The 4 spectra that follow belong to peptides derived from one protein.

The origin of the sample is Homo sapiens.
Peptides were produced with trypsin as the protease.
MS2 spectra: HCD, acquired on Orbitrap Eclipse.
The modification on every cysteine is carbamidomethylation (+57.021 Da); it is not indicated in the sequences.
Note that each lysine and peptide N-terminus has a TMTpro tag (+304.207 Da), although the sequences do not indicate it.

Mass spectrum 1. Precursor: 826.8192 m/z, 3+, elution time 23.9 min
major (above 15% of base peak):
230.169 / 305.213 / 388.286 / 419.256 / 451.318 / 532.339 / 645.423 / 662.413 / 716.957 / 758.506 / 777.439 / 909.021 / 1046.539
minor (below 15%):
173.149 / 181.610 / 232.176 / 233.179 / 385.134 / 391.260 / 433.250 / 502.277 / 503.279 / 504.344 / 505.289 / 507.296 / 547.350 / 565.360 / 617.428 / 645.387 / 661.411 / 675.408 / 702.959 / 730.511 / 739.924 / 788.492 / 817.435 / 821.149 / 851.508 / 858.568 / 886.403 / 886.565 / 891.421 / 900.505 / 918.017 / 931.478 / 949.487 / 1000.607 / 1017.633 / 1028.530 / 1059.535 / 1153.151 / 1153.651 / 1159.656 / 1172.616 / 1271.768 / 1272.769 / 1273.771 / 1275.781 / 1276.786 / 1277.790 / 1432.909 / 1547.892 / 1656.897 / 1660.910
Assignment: NLLIQNKPGDDPNK
Certainty: 0.99
Peak annotations: 662.41 (y3), 645.42 (b3), 1046.54 (y7), 532.34 (b2), 758.51 (b4), 305.21 (tag ion), 419.26 (b1), 451.32 (y1), 716.96 (b7(2+)), 777.44 (y4), 909.02 (b11(2+)), 1000.61 (b6), 886.57 (b5), 504.34 (a2), 385.13 (internal PGDD), 565.36 (y2), 547.35 (y2-H2O), 739.92 (y8(2+)), 617.43 (a3), 1432.91 (b7), 949.49 (y6), 821.15 (parent-NH3(3+)), 851.51 (b10(2+)), 900.51 (b11-NH3(2+)), 675.41 (internal QNK), 391.26 (a1), 931.48 (y6-H2O), 645.39 (y3-NH3), 730.51 (a4), 788.49 (internal IQNK), 1028.53 (y7-H2O), 858.57 (a5)

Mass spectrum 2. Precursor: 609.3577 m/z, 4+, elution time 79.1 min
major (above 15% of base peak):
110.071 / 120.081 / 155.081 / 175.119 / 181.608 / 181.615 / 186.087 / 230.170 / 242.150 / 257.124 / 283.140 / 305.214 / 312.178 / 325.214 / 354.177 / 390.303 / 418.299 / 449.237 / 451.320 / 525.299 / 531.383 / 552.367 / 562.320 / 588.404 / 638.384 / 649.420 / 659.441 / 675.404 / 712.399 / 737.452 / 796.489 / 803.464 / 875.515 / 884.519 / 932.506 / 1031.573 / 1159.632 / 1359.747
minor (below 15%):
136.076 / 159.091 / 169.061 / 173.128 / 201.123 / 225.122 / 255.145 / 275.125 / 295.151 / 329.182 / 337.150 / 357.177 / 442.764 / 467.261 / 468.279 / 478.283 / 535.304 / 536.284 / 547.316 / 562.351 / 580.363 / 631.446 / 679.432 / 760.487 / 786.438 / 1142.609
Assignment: YGLVFAGGASGLQIFPTK
Certainty: 0.99
Peak annotations: 737.45 (b4), 120.08 (immonium F), 638.38 (b3), 649.42 (y3), 451.32 (y1), 257.12 (internal AGGA), 525.30 (b2), 186.09 (internal AGG), 305.21 (tag ion), 325.21 (y3(2+)), 552.37 (y2), 884.52 (b5), 796.49 (y4), 329.18 (internal ASGL), 478.28 (y16(4+)), 136.08 (immonium Y), 468.28 (b1)

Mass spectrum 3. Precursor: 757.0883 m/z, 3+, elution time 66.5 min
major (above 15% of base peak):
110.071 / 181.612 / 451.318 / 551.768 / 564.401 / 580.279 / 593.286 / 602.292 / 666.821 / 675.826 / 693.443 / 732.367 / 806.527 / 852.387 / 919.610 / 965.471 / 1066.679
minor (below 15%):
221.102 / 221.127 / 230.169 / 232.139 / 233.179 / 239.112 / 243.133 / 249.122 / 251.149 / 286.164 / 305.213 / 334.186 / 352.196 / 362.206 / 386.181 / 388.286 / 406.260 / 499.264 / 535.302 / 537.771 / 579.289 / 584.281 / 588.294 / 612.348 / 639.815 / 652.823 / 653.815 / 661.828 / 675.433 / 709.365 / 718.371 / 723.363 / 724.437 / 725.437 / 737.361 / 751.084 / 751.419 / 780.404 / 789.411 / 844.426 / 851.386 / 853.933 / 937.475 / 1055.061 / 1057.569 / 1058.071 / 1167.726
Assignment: TESDDLHTFLLEIK
Certainty: 0.99
Peak annotations: 852.39 (b5), 965.47 (b6), 593.29 (b8-H2O(2+)), 451.32 (y1), 602.29 (b8(2+)), 551.77 (b7(2+)), 110.07 (immonium H), 564.40 (y2), 693.44 (y3), 806.53 (y4), 666.82 (b9-H2O(2+)), 919.61 (y5), 732.37 (b10(2+)), 675.83 (b9(2+)), 1066.68 (y6), 737.36 (b4), 1167.73 (y7), 675.43 (y3-H2O), 239.11 (internal HT), 305.21 (tag ion), 251.15 (internal LH), 535.30 (b2), 723.36 (b10-H2O(2+)), 937.48 (a6), 751.42 (parent-H2O(3+) M+1), 406.26 (b1), 334.19 (internal LHT-H2O), 221.10 (internal HT-H2O), 249.12 (internal TF), 709.37 (a4), 362.21 (internal TFL), 243.13 (internal LE), 844.43 (b12-H2O(2+)), 751.08 (parent-H2O(3+)), 499.26 (internal LHTF), 386.18 (internal HTF), 221.13 (internal TF-CO), 352.20 (internal LHT)

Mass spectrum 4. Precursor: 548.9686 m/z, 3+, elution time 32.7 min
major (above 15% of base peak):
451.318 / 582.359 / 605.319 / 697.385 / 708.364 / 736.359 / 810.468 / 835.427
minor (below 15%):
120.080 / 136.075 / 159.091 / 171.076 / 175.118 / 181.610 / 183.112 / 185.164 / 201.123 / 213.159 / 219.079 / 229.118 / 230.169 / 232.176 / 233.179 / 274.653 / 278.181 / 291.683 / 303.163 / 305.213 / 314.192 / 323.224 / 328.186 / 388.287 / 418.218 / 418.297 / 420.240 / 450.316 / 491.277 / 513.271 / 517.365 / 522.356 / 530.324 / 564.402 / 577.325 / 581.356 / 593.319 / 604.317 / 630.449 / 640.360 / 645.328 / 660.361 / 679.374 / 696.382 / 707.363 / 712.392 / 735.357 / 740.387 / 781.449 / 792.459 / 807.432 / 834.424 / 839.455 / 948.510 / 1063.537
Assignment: DAGGMVIDMK
Certainty: 0.99
Peak annotations: 736.36 (b5), 605.32 (b4), 697.39 (y3), 451.32 (y1), 835.43 (b6), 582.36 (y2), 708.36 (a5), 810.47 (y4), 420.24 (b1), 807.43 (a6), 305.21 (tag ion), 229.12 (internal ID), 1063.54 (b8), 185.16 (internal VI-CO), 491.28 (b2), 679.37 (y3-H2O), 201.12 (internal ID-CO), 328.19 (internal VID), 213.16 (internal VI), 291.68 (y2(2+)), 792.46 (y4-H2O), 577.33 (a4), 948.51 (b7)

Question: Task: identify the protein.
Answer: Nuclear pore complex protein Nup214 (NUP214, P35658).